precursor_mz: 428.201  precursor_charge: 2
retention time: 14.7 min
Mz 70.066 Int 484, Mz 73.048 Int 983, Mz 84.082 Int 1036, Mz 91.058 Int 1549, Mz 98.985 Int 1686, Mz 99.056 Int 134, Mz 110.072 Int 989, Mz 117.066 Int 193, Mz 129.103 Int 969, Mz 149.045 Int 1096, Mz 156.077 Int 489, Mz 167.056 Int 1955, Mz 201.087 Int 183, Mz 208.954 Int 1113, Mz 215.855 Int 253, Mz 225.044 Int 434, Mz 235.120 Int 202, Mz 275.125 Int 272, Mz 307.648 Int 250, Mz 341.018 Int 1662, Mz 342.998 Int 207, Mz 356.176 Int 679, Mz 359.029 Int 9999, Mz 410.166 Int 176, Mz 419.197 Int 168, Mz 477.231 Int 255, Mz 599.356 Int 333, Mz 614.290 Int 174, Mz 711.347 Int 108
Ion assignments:
imm(P) 70.066
imm(K-NH3) 84.082
imm(H) 110.072
a2 117.066
y1-H2O 129.103
y6^2 307.648
y7^2 356.176
precursor-H2O^2 419.197
y5 477.231
y6 614.290
y7 711.347
Suggested sequence: GSPHSEGGK (highly likely)
Elemental formula: C34H54N12O14 | Calculated monoisotopic mass: 854.3882 Da | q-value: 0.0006 | Organism: Mus musculus | Neutral mass: 854.387 Da

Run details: The biological source of the sample is Mus musculus. Digestion of the proteins employed trypsin. The instrument was Q Exactive HF-X, and the fragmentation method was HCD.